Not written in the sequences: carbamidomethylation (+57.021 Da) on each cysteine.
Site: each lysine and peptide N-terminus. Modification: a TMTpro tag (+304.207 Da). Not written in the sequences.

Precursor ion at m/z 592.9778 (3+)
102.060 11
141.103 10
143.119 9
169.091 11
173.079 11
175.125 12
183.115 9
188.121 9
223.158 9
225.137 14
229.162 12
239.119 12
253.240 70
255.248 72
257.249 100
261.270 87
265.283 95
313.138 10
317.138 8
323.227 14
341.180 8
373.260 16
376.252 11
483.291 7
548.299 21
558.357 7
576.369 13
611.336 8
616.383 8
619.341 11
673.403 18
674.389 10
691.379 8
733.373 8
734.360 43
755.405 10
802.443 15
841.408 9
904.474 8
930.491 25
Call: ADGADLGAEGVTLQR
Confidence: fairly confident
Other candidates: none
Mass error: -12.5 ppm | Share of listed intensity explained: 19% | Bonds covered: 9 of 14 | Protein match: Large neutral amino acids transporter small subunit 1 isoform X1 (Slc7a5, A0A8C2MQ76) | Species: Cricetulus griseus | Observed mass: 1775.912 Da | Order taken from the database: D2-G3, V11-R15
Fragment matches:
b1	376.252
b3	548.299
y5	616.383
b4	619.341
y6	673.403
b5	734.360
y7	802.443
b7	904.474
y9	930.491

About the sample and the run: The sample analysed here came from Cricetulus griseus. Recorded for this sample: run type: fraction series; strain: CHO-K1 GS; material: cells; extract: tryptic peptides, high pH reversed-phase fraction; fraction: fraction 1. The protease used was trypsin. Acquired on timsTOF Pro.